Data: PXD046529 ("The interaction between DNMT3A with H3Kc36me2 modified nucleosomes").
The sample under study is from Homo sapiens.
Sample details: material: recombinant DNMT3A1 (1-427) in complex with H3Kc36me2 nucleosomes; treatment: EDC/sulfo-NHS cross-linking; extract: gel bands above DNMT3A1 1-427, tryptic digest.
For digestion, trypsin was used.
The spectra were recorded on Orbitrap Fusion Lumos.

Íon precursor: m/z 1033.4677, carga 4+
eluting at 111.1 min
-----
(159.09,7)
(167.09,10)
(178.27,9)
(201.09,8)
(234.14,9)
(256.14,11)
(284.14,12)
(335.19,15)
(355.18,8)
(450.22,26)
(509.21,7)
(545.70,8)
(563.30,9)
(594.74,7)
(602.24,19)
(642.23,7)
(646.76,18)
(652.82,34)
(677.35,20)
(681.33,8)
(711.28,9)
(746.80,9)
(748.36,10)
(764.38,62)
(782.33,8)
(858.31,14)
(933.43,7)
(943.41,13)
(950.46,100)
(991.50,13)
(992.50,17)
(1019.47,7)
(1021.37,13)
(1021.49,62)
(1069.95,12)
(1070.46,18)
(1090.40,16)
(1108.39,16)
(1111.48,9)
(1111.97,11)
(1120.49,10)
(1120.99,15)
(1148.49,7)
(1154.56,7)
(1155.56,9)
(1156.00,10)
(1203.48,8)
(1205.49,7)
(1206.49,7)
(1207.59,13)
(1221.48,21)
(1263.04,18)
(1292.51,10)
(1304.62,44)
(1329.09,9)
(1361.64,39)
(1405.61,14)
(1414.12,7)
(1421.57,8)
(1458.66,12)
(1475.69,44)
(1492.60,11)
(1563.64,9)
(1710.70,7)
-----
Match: H(cam)M(ox)NADTDYSIAEAAFNKGETAMTINGPWAWSNIDTSK
Confidence: low, 40%
Runners-up: HM(ox)NAD(cam)TDYSIAEAAFNKGETAMTINGPWAWSNIDTSK - very low, 30%; anything else - very low, 30%
Measured neutral mass: 4129.842 Da
Peak identities for the leading candidate: imm W (159.09), a1 (167.09), int(AE) (201.09), y2 (234.14), int(PW-CO) (256.14), int(PW) (284.14), y3 (335.19), int(PWA) (355.18), y4 (450.22), b9-H2O^2+ (545.70), y5 (563.30), b10-H2O^2+ (602.24), b5 (642.23), b11^2+ (646.76), y11^2+ (652.82), y6 (677.35), y12^2+ (681.33), b12^2+ (711.28), b13^2+ (746.80), y7 (764.38), b14^2+ (782.33), b7 (858.31), y8-NH3 (933.43), y8 (950.46), b8 (1021.37), y9 (1021.49), b19^2+ (1069.95), b19^2+ isotope (1070.46), b9-H2O (1090.40), b9 (1108.39), b20-H2O^2+ (1111.48), b20-NH3^2+ (1111.97), b20^2+ (1120.49), b20^2+ isotope (1120.99), b21^2+ (1156.00), b10-H2O (1203.48), b10 (1221.48), b23-H2O^2+ (1263.04), b11 (1292.51), y11 (1304.62), y12 (1361.64), b26-NH3^2+ (1405.61), b26^2+ (1414.12), b12 (1421.57), y13-NH3 (1458.66), y13 (1475.69), b13 (1492.60), b14 (1563.64), b15 (1710.70)